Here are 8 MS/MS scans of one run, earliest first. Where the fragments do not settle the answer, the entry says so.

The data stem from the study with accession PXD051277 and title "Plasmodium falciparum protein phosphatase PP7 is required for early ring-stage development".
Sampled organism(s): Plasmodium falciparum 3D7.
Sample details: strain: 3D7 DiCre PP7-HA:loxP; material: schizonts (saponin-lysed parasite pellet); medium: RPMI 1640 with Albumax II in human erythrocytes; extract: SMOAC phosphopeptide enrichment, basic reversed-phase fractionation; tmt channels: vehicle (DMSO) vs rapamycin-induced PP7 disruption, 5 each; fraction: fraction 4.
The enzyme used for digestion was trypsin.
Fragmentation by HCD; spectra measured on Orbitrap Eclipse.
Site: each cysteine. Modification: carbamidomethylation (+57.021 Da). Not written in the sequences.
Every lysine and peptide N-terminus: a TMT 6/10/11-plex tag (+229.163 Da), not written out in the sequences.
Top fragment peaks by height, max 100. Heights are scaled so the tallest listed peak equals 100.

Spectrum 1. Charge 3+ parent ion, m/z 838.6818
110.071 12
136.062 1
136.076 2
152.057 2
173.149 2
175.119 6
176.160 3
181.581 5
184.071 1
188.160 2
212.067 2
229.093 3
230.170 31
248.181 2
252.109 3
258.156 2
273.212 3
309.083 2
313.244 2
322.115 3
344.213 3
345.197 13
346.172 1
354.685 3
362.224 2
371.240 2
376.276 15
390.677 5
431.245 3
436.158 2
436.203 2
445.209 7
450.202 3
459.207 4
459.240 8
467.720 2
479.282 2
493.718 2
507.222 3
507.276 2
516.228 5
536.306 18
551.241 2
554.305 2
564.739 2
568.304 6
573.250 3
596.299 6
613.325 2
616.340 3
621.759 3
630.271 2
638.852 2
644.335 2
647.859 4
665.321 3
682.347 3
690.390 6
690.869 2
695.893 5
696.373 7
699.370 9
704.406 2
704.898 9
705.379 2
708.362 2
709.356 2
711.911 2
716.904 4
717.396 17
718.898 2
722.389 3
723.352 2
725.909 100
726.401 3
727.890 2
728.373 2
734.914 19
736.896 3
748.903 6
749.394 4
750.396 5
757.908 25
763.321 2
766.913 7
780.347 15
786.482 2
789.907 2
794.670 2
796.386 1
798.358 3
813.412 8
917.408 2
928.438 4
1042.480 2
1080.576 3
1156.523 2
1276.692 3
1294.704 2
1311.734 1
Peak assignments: 376.276: y1; 536.306: y2; 699.370: y3; 813.412: y4; 928.438: y5; 1042.480: y6; 1156.523: y7; 345.197: b1; 459.240: b2; 596.299: b3; 682.347: y3-NH3; 796.386: y4-NH3; 665.321: b4-H3PO4; 780.347: b5-H3PO4; 390.677: b5-H3PO4²⁺; 917.408: b6-H3PO4; 459.207: b6-H3PO4²⁺; 516.228: b7-H3PO4²⁺; 573.250: b8-H3PO4²⁺; 630.271: b9-H3PO4²⁺; 431.245: a2; 568.304: a3; 110.071: H immonium; 136.076: Y immonium; 230.170: tag ion
Leading candidate: DNHS[Phospho]DHNNNNNDNYCK with an M+1 precursor
Probability correct: 99%

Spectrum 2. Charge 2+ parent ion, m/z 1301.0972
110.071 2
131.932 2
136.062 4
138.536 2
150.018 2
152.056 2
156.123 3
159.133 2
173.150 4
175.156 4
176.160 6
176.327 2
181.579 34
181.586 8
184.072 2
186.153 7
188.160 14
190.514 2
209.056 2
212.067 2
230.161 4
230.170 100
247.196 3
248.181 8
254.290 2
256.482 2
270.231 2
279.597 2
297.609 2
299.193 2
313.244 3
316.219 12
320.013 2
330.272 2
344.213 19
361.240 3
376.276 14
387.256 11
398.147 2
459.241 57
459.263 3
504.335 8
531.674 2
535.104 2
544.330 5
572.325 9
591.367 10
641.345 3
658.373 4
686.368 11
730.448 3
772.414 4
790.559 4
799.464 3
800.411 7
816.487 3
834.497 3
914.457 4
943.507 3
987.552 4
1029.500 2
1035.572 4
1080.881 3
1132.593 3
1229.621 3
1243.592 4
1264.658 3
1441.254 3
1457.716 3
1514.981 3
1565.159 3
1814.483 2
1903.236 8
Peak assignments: 376.276: y1; 504.335: y3; 591.367: y4; 834.497: y6; 344.213: b1; 459.241: b2; 572.325: b3; 686.368: b4; 800.411: b5; 914.457: b6; 730.448: y5-NH3; 816.487: y6-H2O; 316.219: a1; 544.330: a3; 658.373: a4; 772.414: a5; 230.170: tag ion
Leading candidate: NDLNNNNNDNNNS[Phospho]SRSGAK with an M+1 precursor
Probability correct: 95%

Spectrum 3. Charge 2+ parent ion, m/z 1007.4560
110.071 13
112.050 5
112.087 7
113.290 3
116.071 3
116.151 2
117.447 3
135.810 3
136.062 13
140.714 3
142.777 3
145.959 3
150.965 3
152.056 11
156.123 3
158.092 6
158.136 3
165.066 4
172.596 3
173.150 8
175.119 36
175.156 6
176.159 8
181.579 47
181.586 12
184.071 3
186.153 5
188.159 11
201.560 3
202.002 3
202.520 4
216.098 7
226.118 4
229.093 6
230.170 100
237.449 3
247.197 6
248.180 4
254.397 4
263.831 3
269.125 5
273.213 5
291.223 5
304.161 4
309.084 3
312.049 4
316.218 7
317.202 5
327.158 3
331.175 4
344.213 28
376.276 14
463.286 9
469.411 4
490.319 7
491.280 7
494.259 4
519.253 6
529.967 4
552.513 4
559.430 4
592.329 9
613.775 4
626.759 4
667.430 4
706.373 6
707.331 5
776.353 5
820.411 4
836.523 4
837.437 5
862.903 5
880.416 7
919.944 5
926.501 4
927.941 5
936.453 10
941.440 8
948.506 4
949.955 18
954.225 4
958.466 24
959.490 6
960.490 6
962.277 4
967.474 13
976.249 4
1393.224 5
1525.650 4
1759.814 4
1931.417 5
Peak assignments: 175.119: y1; 304.161: y2; 519.253: y4; 707.331: y6; 344.213: b1; 491.280: b2; 592.329: b3; 706.373: b4; 820.411: b5; 158.092: y1-NH3; 776.353: y7-H3PO4; 959.490: b6-NH3; 316.218: a1; 463.286: a2; 112.087: R-NH3 immonium; 230.170: tag ion; 960.490: b6-NH3 isotope
Leading candidate: NFTNNRYS[Phospho]STNTER with an M+1 precursor
Probability correct: 85%

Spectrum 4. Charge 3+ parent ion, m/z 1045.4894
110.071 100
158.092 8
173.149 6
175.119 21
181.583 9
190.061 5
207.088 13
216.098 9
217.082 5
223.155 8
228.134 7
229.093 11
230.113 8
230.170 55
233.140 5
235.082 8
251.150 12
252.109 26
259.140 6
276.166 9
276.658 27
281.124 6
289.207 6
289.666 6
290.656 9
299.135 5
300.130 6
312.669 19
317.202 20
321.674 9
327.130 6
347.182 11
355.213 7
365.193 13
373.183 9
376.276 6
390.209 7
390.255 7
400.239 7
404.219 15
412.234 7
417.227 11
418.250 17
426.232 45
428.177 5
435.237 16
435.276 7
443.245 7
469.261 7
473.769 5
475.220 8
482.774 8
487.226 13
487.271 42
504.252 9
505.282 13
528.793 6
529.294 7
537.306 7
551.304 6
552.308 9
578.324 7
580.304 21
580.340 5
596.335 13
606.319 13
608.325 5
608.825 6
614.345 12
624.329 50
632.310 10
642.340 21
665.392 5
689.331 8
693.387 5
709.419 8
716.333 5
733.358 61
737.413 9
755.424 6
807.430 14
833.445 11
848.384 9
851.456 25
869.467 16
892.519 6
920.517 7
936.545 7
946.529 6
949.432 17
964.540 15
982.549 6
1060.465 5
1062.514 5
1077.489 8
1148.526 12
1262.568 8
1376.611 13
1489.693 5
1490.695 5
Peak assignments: 175.119: y1; 276.166: y2; 390.209: y3; 504.252: y4; 632.310: y5; 733.358: y6; 848.384: y7; 949.432: y8; 475.220: y8²⁺; 1077.489: y9; 1148.526: y10; 1262.568: y11; 1376.611: y12; 1489.693: y13; 317.202: b1; 418.250: b2; 505.282: b3; 642.340: b4; 321.674: b4²⁺; 755.424: b5; 869.467: b6; 435.237: b6²⁺; 982.549: b7; 158.092: y1-NH3; 259.140: y2-NH3; 373.183: y3-NH3; 487.226: y4-NH3; 716.333: y6-NH3; 1060.465: y9-NH3; 400.239: b2-H2O; 487.271: b3-H2O; 624.329: b4-H2O; 312.669: b4-H2O²⁺; 737.413: b5-H2O; 851.456: b6-H2O; 426.232: b6-H2O²⁺; 964.540: b7-H2O; 482.774: b7-H2O²⁺; 551.304: b8-H2O²⁺; 608.325: b9-H2O²⁺; 289.207: a1; 390.255: a2; 614.345: a4; 216.098: internal-NT; 217.082: internal-TD; 223.155: internal-HI-CO; 228.134: internal-IN; 229.093: internal-NN; 230.113: internal-QT; 251.150: internal-HI; 252.109: internal-HN; 300.130: internal-NNA; 365.193: internal-HIN; 110.071: H immonium; 230.170: tag ion; 608.825: b9-H2O²⁺ isotope; 1490.695: y13 isotope
Leading candidate: STSHINLHNT[Phospho]TEINNAQTDTQNNTR with an M+1 precursor
Probability correct: 45%
Runners-up: STSHINLHNTT[Phospho]EINNAQTDTQNNTR with an M+1 precursor, 35%; STS[Phospho]HINLHNTTEINNAQTDTQNNTR with an M+1 precursor, 20%

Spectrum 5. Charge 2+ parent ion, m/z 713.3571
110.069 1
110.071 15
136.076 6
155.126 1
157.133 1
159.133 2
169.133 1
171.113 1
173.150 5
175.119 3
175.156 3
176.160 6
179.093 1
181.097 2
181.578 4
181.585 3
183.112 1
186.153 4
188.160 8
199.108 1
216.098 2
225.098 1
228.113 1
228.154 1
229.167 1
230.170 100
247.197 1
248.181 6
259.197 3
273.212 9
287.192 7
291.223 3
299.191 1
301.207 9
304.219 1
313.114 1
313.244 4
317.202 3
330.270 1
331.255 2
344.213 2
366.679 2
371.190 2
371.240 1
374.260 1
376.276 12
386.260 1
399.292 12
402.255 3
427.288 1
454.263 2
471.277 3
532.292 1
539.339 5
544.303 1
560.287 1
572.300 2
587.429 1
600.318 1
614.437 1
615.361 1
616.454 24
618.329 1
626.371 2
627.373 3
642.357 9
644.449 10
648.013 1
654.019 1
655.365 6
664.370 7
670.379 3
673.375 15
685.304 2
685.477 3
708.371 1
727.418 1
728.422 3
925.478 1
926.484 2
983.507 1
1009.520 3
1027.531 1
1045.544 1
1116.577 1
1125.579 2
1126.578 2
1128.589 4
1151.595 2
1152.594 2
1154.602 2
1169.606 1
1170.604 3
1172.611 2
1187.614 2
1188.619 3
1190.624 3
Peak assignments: 376.276: y1; 539.339: y2; 626.371: y3; 727.418: y4; 301.207: b1; 402.255: b2; 925.478: y6-H3PO4; 471.277: b3-H3PO4; 600.318: b4-H3PO4; 273.212: a1; 374.260: a2; 136.076: Y immonium; 230.170: tag ion; 627.373: y3 isotope; 728.422: y4 isotope; 926.484: y6-H3PO4 isotope
Leading candidate: ATS[Phospho]ETSYK with an M+1 precursor
Probability correct: 65%
Runners-up: ATSET[Phospho]SYK with an M+1 precursor, 20%

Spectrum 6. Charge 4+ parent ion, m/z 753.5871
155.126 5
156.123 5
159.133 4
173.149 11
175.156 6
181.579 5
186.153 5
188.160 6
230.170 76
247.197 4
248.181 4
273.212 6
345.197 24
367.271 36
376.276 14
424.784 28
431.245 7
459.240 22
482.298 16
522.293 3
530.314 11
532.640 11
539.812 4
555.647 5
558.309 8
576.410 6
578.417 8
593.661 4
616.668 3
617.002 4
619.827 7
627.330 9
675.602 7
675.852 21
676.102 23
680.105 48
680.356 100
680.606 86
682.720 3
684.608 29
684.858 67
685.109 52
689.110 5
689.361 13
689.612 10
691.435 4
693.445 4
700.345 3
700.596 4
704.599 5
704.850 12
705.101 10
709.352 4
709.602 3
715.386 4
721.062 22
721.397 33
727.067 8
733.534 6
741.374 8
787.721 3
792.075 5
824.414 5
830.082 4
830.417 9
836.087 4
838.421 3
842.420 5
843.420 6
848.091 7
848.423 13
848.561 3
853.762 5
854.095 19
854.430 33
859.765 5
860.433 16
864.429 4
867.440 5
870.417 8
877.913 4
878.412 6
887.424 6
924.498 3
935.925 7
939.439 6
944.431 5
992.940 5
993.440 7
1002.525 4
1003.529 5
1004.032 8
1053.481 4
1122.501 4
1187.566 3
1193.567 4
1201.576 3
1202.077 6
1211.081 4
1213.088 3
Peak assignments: 376.276: y1; 733.534: y2; 367.271: y2²⁺; 848.561: y3; 424.784: y3²⁺; 482.298: y4²⁺; 539.812: y5²⁺; 619.827: y6²⁺; 532.640: y7³⁺; 345.197: b1; 459.240: b2; 558.309: b3; 627.330: b4-H3PO4; 741.374: b5-H3PO4; 870.417: b6-H3PO4; 431.245: a2; 530.314: a3; 230.170: tag ion
Leading candidate: DNVS[Phospho]NES[Phospho]NS[Phospho]KCDDDKK
Probability correct: 98%

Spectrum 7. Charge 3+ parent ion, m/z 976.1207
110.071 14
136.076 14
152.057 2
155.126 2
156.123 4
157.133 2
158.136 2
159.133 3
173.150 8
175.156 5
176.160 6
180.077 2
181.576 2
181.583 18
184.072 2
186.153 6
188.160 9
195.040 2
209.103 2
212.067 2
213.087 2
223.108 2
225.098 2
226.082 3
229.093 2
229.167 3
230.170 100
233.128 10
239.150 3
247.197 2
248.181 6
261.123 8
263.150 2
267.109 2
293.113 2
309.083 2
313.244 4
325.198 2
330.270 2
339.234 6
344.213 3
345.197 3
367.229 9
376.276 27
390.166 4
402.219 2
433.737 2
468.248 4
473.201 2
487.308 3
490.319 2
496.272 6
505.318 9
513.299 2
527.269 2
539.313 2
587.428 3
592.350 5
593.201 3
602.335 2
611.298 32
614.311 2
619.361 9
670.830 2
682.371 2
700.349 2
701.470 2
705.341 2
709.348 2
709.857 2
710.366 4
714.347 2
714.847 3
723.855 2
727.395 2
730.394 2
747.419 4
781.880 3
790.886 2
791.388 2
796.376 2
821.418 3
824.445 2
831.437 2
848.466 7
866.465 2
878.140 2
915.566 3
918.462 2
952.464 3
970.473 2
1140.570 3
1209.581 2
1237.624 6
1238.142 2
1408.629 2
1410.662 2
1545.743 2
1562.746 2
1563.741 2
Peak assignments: 376.276: y1; 505.318: y2; 619.361: y3; 747.419: y4; 848.466: y5; 1140.570: y7; 1237.624: y8; 367.229: b1; 496.272: b2; 611.298: b3; 710.366: b4; 866.465: b5; 433.737: b5²⁺; 487.308: y2-H2O; 602.335: y3-NH3; 730.394: y4-NH3; 831.437: y5-NH3; 468.248: b6-H3PO4²⁺; 670.830: b9-H3PO4²⁺; 714.347: b10-H3PO4²⁺; 339.234: a1; 682.371: a4; 390.166: internal-PYE; 473.201: internal-ETQN; 110.071: H immonium; 136.076: Y immonium; 230.170: tag ion; 714.847: b10-H3PO4²⁺ isotope
Leading candidate: HEDVRS[Phospho]YQNSYPYETQNEK with an M+1 precursor
Probability correct: 95%

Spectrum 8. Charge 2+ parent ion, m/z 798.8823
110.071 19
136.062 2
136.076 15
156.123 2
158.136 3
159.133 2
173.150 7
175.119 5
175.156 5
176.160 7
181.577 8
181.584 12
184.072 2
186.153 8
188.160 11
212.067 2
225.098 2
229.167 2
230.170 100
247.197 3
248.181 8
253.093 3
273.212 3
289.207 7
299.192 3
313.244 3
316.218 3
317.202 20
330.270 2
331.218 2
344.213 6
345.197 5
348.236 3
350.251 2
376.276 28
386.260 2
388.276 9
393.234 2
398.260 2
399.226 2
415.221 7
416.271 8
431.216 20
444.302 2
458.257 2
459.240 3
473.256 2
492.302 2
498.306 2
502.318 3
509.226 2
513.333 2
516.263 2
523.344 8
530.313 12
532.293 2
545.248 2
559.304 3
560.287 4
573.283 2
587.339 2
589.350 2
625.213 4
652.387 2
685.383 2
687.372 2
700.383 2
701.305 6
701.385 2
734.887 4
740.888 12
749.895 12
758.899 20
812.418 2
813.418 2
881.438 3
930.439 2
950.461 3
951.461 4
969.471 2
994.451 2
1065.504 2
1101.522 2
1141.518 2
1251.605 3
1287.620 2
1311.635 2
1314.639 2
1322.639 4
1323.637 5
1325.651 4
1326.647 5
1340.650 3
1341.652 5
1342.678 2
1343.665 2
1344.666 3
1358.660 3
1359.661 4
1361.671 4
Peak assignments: 376.276: y1; 523.344: y2; 652.387: y3; 812.418: y4; 317.202: b1; 416.271: b2; 530.313: b3; 881.438: y5-H3PO4; 398.260: b2-H2O; 289.207: a1; 388.276: a2; 502.318: a3; 230.170: tag ion; 813.418: y4 isotope
Leading candidate: SVNSS[Phospho]CEFK with an M+1 precursor
Probability correct: 50%
Runners-up: SVNS[Phospho]SCEFK with an M+1 precursor, 45%